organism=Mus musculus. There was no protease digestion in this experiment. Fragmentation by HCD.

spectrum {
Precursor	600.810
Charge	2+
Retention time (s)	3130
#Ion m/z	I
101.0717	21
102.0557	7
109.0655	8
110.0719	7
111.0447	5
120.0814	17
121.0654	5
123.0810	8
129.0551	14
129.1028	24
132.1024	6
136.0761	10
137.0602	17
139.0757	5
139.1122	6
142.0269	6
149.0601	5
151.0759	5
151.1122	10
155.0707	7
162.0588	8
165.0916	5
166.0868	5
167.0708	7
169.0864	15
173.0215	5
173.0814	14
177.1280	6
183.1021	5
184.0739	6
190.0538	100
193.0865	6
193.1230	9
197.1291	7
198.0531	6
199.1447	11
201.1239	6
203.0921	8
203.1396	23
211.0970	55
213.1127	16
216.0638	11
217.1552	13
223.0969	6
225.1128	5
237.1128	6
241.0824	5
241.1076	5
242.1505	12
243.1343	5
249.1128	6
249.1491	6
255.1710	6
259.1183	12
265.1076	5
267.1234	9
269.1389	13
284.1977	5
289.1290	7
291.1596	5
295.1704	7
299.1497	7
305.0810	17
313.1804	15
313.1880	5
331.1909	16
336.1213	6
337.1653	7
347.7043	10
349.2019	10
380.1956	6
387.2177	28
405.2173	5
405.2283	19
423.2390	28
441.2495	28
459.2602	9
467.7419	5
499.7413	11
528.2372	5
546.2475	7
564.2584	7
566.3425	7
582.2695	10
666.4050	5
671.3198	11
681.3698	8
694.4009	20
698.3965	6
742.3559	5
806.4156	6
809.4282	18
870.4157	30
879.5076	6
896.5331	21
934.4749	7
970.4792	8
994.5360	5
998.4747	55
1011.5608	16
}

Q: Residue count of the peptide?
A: 10 residues in total.

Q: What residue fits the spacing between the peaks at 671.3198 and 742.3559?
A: The gap comes to 71.0361. The residue that fits is alanine (A), residue mass 71.0371.

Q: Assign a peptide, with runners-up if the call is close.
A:
- [+42.0106]-M[+15.9949]DPLRAQQLA, probability 99%

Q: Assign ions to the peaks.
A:
- b1, 190.0538
- b8, 998.4747
- b7, 870.4157
- y4-H2O, 441.2495
- y2, 203.1396
- y8, 896.5331
- immonium Q, 101.0717
- int. PLRAQQ, 694.4009
- b2, 305.0810
- y9, 1011.5608
- b8++, 499.7413
- b5, 671.3198
- y4, 459.2602
- a1, 162.0588
- a8, 970.4792
- b8-CH4SO, 934.4749
- int. PLRAQ, 566.3425
- b7-CH4SO, 806.4156
- y8-NH3, 879.5076
- b2-CH4SO, 241.0824
- y3-H2O, 313.1880
- b6, 742.3559
- y9-NH3, 994.5360